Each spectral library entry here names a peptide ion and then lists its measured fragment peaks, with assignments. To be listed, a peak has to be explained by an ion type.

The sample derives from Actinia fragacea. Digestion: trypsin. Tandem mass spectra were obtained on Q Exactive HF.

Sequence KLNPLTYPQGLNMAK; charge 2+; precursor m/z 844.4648
101.071[14] immonium Q
101.108[11] a1
129.102[57] y1-18
130.086[14] y1-17
136.075[23] immonium Y
147.113[27] y1
201.124[10] y2-17
218.150[33] y2
242.186[14] b2
283.141[7] internal-PQG
338.218[22] b3-18
339.201[28] b3-17
349.188[10] y3
356.228[39] b3
463.231[12] y4
566.363[9] b5
633.336[19] y6
667.413[15] b6
830.474[14] b7
858.449[100] y8
1021.513[37] y9
1122.564[39] y10
1332.696[90] y12
1446.738[14] y13
Reliability: 0.99